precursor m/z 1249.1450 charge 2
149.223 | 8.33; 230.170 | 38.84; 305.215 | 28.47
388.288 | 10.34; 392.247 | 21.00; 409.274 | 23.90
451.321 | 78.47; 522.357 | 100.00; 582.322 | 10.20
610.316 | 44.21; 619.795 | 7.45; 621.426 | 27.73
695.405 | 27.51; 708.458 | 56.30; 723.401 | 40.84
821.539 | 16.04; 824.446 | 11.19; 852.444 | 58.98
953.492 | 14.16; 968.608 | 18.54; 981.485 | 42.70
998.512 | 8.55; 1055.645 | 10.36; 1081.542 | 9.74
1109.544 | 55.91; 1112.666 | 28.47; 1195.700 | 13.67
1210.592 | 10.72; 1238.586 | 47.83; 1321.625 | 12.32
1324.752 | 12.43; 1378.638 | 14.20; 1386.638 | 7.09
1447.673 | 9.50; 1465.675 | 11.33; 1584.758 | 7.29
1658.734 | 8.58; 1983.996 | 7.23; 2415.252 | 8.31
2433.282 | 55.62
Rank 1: [TMTpro]-SW[Dioxidation]IEEQEM[Oxidation]GSFLSVAK[TMTpro]
Conf.: fairly confident, 90%
Other contenders: none in contention
Theoretical neutral mass: 2496.2703 Da | Mass error: +2.0 ppm | Bond coverage: 15 of 15 | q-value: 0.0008 | From protein: Cytosol aminopeptidase (Lap3, Q9CPY7) | Species: Mus musculus | Neutral mass: 2496.275 Da | Residues the ladder does not order: none
Peaks accounted for: y1 (451.321); y2 (522.357); y3 (621.426); y4 (708.458); y5 (821.539); y6 (968.608); y7 (1055.645); y8 (1112.666); b1 (392.247); b2 (610.316); b3 (723.401); b4 (852.444); b5 (981.485); b6 (1109.544); b7 (1238.586); y9-CH4SO (1195.700); y10-CH4SO (1324.752); b8-CH4SO (1321.625); b9-CH4SO (1378.638); b10-CH4SO (1465.675); b11-H2O (1658.734); a2 (582.322); a3 (695.405); a4 (824.446); a5 (953.492); a7 (1210.592); whole tag (305.215)

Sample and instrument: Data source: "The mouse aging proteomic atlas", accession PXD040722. The sample was prepared from Mus musculus. Conditions of this sample: strain: C57BL/6J; genotype: wild type; mixed in run: ages 6, 15, 24 and 30 months. The enzyme used for digestion was trypsin. Data were collected on Orbitrap Fusion Lumos.